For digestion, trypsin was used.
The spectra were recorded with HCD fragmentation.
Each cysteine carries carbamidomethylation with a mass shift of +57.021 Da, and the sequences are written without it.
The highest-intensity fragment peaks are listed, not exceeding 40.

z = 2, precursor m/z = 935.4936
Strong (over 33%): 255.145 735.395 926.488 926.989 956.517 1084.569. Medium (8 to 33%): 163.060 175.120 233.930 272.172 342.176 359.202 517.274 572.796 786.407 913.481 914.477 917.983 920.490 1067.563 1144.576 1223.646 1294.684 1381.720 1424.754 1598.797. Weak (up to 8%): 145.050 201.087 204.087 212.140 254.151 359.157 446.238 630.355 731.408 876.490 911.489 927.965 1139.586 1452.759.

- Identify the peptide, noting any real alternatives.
  LSAEASARQPQTLASSPR (confidence 0.99)

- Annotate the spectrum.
  y1 175.120, y2 272.172, y3 359.202, y4 446.238, y5 517.274, y6 630.355, y7 731.408, y9 956.517, y10 1084.569, y14^2+ 735.395, b8 786.407, b9 914.477, b11 1139.586, b14 1424.754, b16 1598.797, y2-NH3 255.145, y3-NH3 342.176, y10-NH3 1067.563, y11-NH3 1223.646, y12-NH3 1294.684, y13-NH3 1381.720, y14-NH3 1452.759, b3-H2O 254.151, precursor-H2O^2+ 926.488, precursor-NH3^2+ 926.989, int. AE 201.087, int. SAEA 359.157

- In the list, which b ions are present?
  b8, b9, b11, b14 and b16.